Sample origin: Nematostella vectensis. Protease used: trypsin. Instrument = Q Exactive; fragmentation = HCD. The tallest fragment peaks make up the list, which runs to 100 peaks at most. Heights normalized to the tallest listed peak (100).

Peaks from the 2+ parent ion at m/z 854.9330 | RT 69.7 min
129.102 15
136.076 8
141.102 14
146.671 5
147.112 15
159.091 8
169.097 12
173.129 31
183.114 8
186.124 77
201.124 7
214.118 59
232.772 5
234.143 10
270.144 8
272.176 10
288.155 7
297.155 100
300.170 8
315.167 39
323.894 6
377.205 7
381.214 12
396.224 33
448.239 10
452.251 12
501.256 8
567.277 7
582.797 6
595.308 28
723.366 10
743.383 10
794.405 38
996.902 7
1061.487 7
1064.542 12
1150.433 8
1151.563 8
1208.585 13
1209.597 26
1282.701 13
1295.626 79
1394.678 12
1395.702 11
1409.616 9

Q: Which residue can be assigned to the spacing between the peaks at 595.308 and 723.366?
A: The peaks are 128.058 apart, matching glutamine (Q) with residue mass 128.059.

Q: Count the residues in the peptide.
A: Length: 17 residues.

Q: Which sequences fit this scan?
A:
* NVTVSGSGNVAQFATEK - very strong, 99%

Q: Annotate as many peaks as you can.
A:
mz,ion
147.11,y(1) +K
377.21,y(3) +TE
448.24,y(4) +A
595.31,y(5) +F
723.37,y(6) +Q
794.41,y(7) +A
1064.54,y(10) +GNV
1151.56,y(11) +S
1208.59,y(12) +G
1295.63,y(13) +S
1394.68,y(14) +V
214.12,b(2) +NV
315.17,b(3) +T
129.10,y(1)-H2O
567.28,y(11)-H2O++
297.16,b(3)-H2O
396.22,b(4)-H2O
186.12,a(2)
173.13,internal-VT-CO
183.11,internal-VT-H2O
201.12,internal-VT
270.14,internal-TVS-H2O
288.16,internal-TVS

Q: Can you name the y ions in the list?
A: y1, y3, y4, y5, y6, y7, y10, y11, y12, y13 and y14.

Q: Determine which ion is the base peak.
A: mz=297.155; ion=b(3)-H2O; description=the first 3 residues (NVT), charge 1+ after loss of water

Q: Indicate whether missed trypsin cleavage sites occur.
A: No missed sites.

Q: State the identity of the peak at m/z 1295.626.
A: The peak at m/z 1295.626 is assigned to y(13), which represents the last 13 residues (SGSGNVAQFATEK), charge 1+.